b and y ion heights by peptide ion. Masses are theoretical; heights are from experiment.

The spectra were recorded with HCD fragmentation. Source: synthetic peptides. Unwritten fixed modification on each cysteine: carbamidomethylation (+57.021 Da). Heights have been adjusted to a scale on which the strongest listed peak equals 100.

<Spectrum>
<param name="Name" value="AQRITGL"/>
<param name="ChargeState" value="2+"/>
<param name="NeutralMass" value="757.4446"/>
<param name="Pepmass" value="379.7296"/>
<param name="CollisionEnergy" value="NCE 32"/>
<masses>132.102 189.123 200.103 290.171 314.182 356.204 469.288 559.356 570.336 627.357 687.415</masses>
<heights>100 68 17 12 4 91 22 85 33 72 44</heights>
<ion>"y1+" "y2+" "b2+" "y3+" "b6++" "b3+" "b4+" "y5+" "b5+" "b6+" "y6+"</ion>
</Spectrum>

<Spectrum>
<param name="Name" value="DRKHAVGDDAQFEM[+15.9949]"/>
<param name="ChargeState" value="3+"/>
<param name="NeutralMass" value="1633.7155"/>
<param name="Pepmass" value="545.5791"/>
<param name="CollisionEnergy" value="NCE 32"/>
<masses>166.053 295.096 304.667 354.201 382.712 400.230 440.225 442.164 497.739 533.257 537.289 597.286 608.326 670.821 707.395 735.342 879.443 994.470 1065.507 1193.566</masses>
<heights>82 14 4 8 2 4 6 7 17 35 13 100 4 42 8 27 5 3 6 4</heights>
<ion>"y1+" "y2+" "b5++" "b6++" "b7++" "b3+" "b8++" "y3+" "b9++" "b10++" "b4+" "b11++" "b5+" "b12++" "b6+" "b13++" "b8+" "b9+" "b10+" "b11+"</ion>
</Spectrum>

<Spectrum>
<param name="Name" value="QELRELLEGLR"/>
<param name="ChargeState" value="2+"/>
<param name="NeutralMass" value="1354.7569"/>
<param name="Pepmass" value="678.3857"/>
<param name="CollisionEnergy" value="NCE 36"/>
<masses>175.119 258.108 288.203 345.224 371.193 385.214 474.267 493.293 506.277 527.294 534.788 549.835 587.351 614.356 656.336 700.435 769.420 829.478 882.504 1011.547 1068.568 1181.652</masses>
<heights>49 10 3 54 3 2 13 4 1 5 3 100 19 3 6 23 7 29 9 23 18 10</heights>
<ion>"y1+" "b2+" "y2+" "y3+" "b3+" "b6++" "y4+" "y8++" "b8++" "b4+" "b9++" "y9++" "y5+" "y10++" "b5+" "y6+" "b6+" "y7+" "b7+" "b8+" "b9+" "b10+"</ion>
</Spectrum>

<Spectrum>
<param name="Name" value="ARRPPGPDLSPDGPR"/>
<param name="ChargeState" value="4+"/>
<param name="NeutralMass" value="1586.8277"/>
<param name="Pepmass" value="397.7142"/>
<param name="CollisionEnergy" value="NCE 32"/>
<masses>175.119 271.140 272.172 318.190 329.193 424.230 444.220 480.772 524.288 541.273</masses>
<heights>6 12 3 3 31 100 14 14 10 14</heights>
<ion>"y1+" "y5++" "y2+" "b6++" "y3+" "b8++" "y4+" "b9++" "b10++" "y5+"</ion>
</Spectrum>

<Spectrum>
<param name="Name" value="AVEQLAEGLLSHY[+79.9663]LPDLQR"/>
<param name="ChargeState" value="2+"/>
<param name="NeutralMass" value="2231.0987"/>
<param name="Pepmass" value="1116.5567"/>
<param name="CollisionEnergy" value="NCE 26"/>
<masses>175.119 303.178 416.262 428.214 541.298 612.335 628.341 746.371 798.399 810.893 846.411 902.953 911.483 966.983 984.455 1024.567 1031.504 1121.514 1208.546 1321.630 1434.714 1491.736 1604.772 1691.815 1816.852</masses>
<heights>13 8 73 8 10 10 80 17 22 11 39 37 43 13 37 14 36 38 100 40 11 80 49 10 14</heights>
<ion>"y1+" "y2+" "y3+" "b4+" "b5+" "b6+" "y5+" "y12++" "b8+" "y13++" "y14++" "y15++" "b9+" "y16++" "y7+" "b10+" "y17++" "y8+" "y9+" "y10+" "y11+" "y12+" "b14+" "y14+" "b16+"</ion>
</Spectrum>

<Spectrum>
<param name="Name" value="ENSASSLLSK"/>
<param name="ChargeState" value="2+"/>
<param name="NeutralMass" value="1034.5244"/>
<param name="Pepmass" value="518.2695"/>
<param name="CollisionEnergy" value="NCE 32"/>
<masses>147.113 234.145 244.093 331.125 347.229 460.313 547.345 634.377 705.414 792.446 906.489</masses>
<heights>35 49 13 3 26 12 31 100 34 42 7</heights>
<ion>"y1+" "y2+" "b2+" "b3+" "y3+" "y4+" "y5+" "y6+" "y7+" "y8+" "y9+"</ion>
</Spectrum>

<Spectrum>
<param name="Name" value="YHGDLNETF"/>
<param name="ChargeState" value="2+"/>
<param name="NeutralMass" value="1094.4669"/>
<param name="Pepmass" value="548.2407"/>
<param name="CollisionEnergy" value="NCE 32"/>
<masses>166.086 267.134 301.130 350.656 358.151 415.177 465.701 473.178 586.262 700.305 829.348 930.395</masses>
<heights>100 48 54 4 7 4 1 28 31 52 71 12</heights>
<ion>"y1+" "y2+" "b2+" "b6++" "b3+" "b7++" "b8++" "b4+" "b5+" "b6+" "b7+" "b8+"</ion>
</Spectrum>